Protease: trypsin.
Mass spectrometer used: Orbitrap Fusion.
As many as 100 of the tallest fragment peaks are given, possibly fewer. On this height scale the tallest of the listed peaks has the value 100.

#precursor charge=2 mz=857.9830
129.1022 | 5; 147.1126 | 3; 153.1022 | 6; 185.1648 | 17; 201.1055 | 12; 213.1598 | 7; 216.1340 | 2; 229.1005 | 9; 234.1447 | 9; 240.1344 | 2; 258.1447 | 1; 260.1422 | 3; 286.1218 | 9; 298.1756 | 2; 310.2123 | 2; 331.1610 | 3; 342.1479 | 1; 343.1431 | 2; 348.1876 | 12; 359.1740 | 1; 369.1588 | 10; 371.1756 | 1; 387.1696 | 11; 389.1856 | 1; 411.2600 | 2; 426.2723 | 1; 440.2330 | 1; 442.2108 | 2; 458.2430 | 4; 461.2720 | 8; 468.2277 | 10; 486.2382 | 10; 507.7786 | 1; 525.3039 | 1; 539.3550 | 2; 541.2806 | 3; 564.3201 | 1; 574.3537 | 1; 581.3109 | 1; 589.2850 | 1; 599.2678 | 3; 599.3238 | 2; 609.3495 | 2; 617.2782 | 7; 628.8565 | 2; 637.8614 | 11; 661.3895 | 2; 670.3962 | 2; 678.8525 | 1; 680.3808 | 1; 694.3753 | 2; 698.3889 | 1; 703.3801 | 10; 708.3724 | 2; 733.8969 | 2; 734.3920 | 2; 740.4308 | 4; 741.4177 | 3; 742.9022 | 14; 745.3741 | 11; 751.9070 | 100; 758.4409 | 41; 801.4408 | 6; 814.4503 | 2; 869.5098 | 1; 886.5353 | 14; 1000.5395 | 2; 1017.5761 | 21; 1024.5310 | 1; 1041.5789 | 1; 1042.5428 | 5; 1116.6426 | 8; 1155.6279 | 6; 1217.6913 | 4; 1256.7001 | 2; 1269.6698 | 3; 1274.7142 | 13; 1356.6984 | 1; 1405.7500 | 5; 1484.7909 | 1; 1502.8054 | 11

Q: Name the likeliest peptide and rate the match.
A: IVPMGTVMKPSIINSK
Confidence in the match: almost certain, 99%

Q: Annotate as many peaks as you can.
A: y(1)-H2O = 129.1022, y(1) = 147.1126, a(2) = 185.1648, PM-CO internal = 201.1055, b(2) = 213.1598, y(2)-H2O = 216.1340, PM internal = 229.1005, y(2) = 234.1447, GTV-H2O internal = 240.1344, GTV internal = 258.1447, MK internal = 260.1422, PMG internal = 286.1218, PSI internal = 298.1756, b(3) = 310.2123, y(3)-NH3 = 331.1610, y(3) = 348.1876, PMGT internal = 387.1696, MGTV internal = 389.1856, PSII internal = 411.2600, KPSI internal = 426.2723, y(4) = 461.2720, PMGTV internal = 486.2382, PSIIN internal = 525.3039, y(5) = 574.3537, b(6)-H2O = 581.3109, b(6) = 599.3238, y(11)++ = 609.3495, PMGTVM internal = 617.2782, y(12)-H2O++ = 628.8565, y(12)++ = 637.8614, y(6) = 661.3895, a(7) = 670.3962, b(7)-H2O = 680.3808, y(13)-H2O++ = 694.3753, b(7) = 698.3889, y(13)++ = 703.3801, y(7)-H2O = 740.4308, b(14)++ = 741.4177, y(14)-H2O++ = 742.9022, y(14)++ = 751.9070, y(7) = 758.4409, y(15)++ = 801.4408, y(8)-NH3 = 869.5098, y(8) = 886.5353, y(9) = 1017.5761, y(10) = 1116.6426, y(11) = 1217.6913, y(12)-H2O = 1256.7001, y(12) = 1274.7142, y(13) = 1405.7500, y(14)-H2O = 1484.7909, y(14) = 1502.8054

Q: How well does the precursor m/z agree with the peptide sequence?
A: Calculated m/z: 857.9833; error: -0.4 ppm.

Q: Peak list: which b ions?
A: b2, b3, b6, b7 and b14.

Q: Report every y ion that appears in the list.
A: y1, y2, y3, y4, y5, y6, y7, y8, y9, y10, y11, y12, y13, y14 and y15.